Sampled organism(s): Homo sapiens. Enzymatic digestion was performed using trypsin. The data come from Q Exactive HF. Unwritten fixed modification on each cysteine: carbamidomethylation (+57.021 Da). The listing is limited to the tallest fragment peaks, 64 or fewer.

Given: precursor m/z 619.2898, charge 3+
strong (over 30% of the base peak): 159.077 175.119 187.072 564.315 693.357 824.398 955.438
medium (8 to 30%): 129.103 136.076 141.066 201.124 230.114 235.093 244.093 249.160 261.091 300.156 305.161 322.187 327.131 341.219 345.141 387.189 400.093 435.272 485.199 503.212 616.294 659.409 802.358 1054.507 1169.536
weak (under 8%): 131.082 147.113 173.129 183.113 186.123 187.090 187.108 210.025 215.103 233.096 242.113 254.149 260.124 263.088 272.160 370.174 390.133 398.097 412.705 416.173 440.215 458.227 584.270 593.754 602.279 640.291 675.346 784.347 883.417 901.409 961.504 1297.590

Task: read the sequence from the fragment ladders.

At charge 3+, a precursor m/z of 619.2898 gives a neutral mass of 1854.848 Da.

The y ions, taken from the C-terminus, build up from water plus a proton (19.018):
y1 175.119: +156.101 = R
y2 322.187: +147.068 = F
y3 435.272: +113.085 = L/I
y4 564.315: +129.043 = E
y5 693.357: +129.042 = E
y6 824.398: +131.041 = M
y7 955.438: +131.040 = M
y8 1054.507: +99.069 = V
y9 1169.536: +115.029 = D
y10 1297.590: +128.054 = Q
Gap between the last y ion and the whole peptide (MH+): 558.26 = a gap that this step does not resolve

With a proton (1.007) as the starting point, the b ladder from the N-terminus reads:
b ion 187.072: +186.065 = a gap that could be W, or A + D, or E + G
b ion 300.156: +113.084 = L/I
b ion 387.189: +87.033 = S
b ion 458.227: +71.038 = A
b ion 802.358: +344.131 = a gap that this step does not resolve

Given the precursor mass, the b ion at 458.227 and the y ion at 1297.590 break bonds that are 101.05 apart: T

These singly charged ions give only part of the sequence: [gap 186.065]LSATQDVMMEELFR. Leu and Ile weigh the same, so both are written L.

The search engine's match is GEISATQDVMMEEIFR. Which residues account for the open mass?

Gap 186.065 -> GE (186.064)
The whole peptide comes to 1854.849 Da, against 1854.848 measured.

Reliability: confident
Peak identities: 175.119 (y1) | 322.187 (y2) | 435.272 (y3) | 564.315 (y4) | 693.357 (y5) | 824.398 (y6) | 412.705 (y6^2) | 955.438 (y7) | 1054.507 (y8) | 1169.536 (y9) | 1297.590 (y10) | 187.072 (b2) | 300.156 (b3) | 387.189 (b4) | 458.227 (b5) | 802.358 (b8) | 305.161 (y2-NH3) | 675.346 (y5-H2O) | 640.291 (y10-H2O^2) | 440.215 (b5-H2O) | 784.347 (b8-H2O) | 883.417 (b9-H2O) | 159.077 (a2) | 272.160 (a3) | 173.129 (internal-IS-CO) | 183.113 (internal-IS-H2O) | 187.108 (internal-DV-CO) | 201.124 (internal-IS) | 215.103 (internal-DV) | 230.114 (internal-TQ) | 233.096 (internal-ME-CO) | 235.093 (internal-MM-CO) | 242.113 (internal-SAT-H2O) | 244.093 (internal-QD) | 260.124 (internal-SAT) | 261.091 (internal-ME) | 263.088 (internal-MM) | 327.131 (internal-TQD-H2O) | 345.141 (internal-TQD) | 390.133 (internal-MEE)